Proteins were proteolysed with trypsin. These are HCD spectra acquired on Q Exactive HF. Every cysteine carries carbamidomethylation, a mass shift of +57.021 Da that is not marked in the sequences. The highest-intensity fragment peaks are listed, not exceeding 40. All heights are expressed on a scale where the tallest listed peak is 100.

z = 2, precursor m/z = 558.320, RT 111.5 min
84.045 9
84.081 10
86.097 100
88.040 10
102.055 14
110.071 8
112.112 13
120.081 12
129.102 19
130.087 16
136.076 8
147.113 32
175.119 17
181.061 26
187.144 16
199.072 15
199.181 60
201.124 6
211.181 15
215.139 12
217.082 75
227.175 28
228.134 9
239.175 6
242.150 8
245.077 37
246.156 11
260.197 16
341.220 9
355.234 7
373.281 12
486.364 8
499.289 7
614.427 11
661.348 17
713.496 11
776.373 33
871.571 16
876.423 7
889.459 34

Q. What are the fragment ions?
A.
- 147.113: y1 +K
- 260.197: y2 +L
- 373.281: y3 +L
- 486.364: y4 +L
- 614.427: y5 +Q
- 713.496: y6 +V
- 871.571: y8 +GT
- 245.077: b2 +DE
- 129.102: y1-H2O
- 130.087: y1-NH3
- 88.040: a1
- 217.082: a2
- 199.181: internal-LL-CO
- 201.124: internal-TV
- 227.175: internal-LL
- 228.134: internal-VQ
- 242.150: internal-QL
- 341.220: internal-VQL
- 355.234: internal-QLL
- 84.045: immonium E-H2O
- 84.081: immonium K-NH3
- 86.097: immonium L/I
- 102.055: immonium E

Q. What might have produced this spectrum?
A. DEGTVQLLLK (prob. 99%)

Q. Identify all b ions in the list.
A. b2.

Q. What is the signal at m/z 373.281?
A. Identity of m/z 373.281: y3 - the last 3 residues (LLK), charge 1+.

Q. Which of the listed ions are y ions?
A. y1, y2, y3, y4, y5, y6 and y8.

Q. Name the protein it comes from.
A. Spectrin beta chain (unc-70, E0AHA7, Caenorhabditis elegans), residues 834 to 843.